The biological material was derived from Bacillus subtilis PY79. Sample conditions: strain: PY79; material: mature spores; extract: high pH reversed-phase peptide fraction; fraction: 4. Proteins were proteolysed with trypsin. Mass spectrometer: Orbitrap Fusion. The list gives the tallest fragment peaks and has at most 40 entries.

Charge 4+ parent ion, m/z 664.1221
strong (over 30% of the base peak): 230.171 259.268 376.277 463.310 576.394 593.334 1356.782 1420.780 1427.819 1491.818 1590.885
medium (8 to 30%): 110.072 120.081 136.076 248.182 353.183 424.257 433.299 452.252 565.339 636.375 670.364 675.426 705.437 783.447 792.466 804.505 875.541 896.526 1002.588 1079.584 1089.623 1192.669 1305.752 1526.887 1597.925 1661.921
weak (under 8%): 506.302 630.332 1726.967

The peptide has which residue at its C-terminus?
K, that is, lysine.

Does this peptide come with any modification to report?
Yes. Modification(s): a TMT 6/10/11-plex tag on the N-terminus, oxidation on M1, deamidation on N2, a TMT 6/10/11-plex tag on K3, deamidation on N8 and a TMT 6/10/11-plex tag on K18.

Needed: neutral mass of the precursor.
The m/z less the proton mass (1.00728), all multiplied by 4, is 2652.459 Da.

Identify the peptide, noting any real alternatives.
1. (+229.16)-M(+15.99)N(+0.98)K(+229.16)TELIN(+0.98)AVAEASELSK(+229.16) (highly likely, 95%)

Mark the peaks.
230.171: intact tag, 376.277: y_1+, 463.310: y_2+, 576.394: y_3+, 705.437: y_4+, 792.466: y_5+, 1079.584: b_5+, 1192.669: b_6+, 1305.752: b_7+, 1356.782: b_8-CH4SO+, 1420.780: b_8+, 1427.819: b_9-CH4SO+, 1491.818: b_9+, 1526.887: b_10-CH4SO+, 1590.885: b_10+, 1597.925: b_11-CH4SO+, 1661.921: b_11+, 1726.967: b_12-CH4SO+

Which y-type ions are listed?
y1, y2, y3, y4 and y5.